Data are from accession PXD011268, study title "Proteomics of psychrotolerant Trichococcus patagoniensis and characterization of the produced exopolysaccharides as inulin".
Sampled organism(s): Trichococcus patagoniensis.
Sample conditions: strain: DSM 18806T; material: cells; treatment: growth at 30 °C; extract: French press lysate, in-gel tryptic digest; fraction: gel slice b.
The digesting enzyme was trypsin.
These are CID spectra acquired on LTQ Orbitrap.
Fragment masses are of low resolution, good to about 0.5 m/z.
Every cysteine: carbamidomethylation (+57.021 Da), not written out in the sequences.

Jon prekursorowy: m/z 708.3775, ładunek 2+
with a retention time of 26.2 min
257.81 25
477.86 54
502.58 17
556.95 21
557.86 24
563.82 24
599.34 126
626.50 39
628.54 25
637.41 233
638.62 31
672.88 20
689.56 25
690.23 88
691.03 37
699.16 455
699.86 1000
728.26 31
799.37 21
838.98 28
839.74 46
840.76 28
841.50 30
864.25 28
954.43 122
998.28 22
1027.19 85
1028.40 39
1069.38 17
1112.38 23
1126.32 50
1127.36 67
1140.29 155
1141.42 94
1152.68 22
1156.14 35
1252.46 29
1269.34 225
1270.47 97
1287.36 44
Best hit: QMSDLLEPQKVK
Confidence in the match: 0.90
Modified residues: none; Monoisotopic mass: 1414.7490 Da; Mass error: -6.0 ppm; Explained intensity: 35%; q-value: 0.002; From protein: ATPase subunit of ABC transporter with duplicated ATPase domains (C8U37_1239, A0A2T5IBQ4); Species: Trichococcus patagoniensis; Precursor neutral mass: 1414.740 Da; Residues the ladder does not order: M2-D4, P8-V11
Interpreted peaks: precursor-H2O++ 699.16 | b11+ 1269.34 | y5+ 599.34 | y8+ 954.43 | b11+ iso1 1270.47 | y8++ 477.86 | y11+ 1287.36 | y6+ 728.26 | y7+ 841.50 | b11-NH3+ 1252.46 | b5-H2O+ 556.95 | b7-H2O+ 799.37